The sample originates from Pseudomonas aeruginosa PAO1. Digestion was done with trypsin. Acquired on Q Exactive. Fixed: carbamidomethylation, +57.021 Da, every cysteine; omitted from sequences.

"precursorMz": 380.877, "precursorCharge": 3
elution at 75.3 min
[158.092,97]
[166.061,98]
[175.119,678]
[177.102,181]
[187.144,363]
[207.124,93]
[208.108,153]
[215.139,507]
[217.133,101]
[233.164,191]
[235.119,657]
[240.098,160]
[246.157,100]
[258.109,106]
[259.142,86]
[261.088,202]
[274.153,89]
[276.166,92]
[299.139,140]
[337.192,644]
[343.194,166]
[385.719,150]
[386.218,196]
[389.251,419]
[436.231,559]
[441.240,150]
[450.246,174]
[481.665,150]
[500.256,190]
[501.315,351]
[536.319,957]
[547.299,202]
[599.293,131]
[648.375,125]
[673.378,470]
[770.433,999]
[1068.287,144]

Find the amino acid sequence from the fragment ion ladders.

The precursor ion at m/z 380.877 carries charge 3+, so its neutral mass is 1139.609 Da.

y ladder from the C-terminus, baseline water + proton = 19.018:
y1 175.119: +156.101 = R
y2 276.166: +101.047 = T
y3 389.251: +113.085 = L/I
y4 536.319: +147.068 = F
y5 673.378: +137.059 = H
y6 770.433: +97.055 = P
Mass difference, last y ion to MH+: 370.18 = a gap, left open

These singly charged ions give only part of the sequence: [370.18]PHFLTR. Any L could be I.

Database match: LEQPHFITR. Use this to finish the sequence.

LEQ accounts for the 370.18 gap (calc. 370.185).
Peptide mass: 1139.609 Da (calculated).

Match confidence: 99%
Annotated peaks: 175.12 [y1] | 276.17 [y2] | 389.25 [y3] | 536.32 [y4] | 673.38 [y5] | 337.19 [y5++] | 770.43 [y6] | 385.72 [y6++] | 158.09 [y1-NH3] | 259.14 [y2-NH3] | 441.24 [y7-NH3++] | 215.14 [a2] | 343.19 [a3] | 207.12 [internal PH-CO] | 235.12 [internal PH] | 240.10 [internal EQ-H2O] | 258.11 [internal EQ]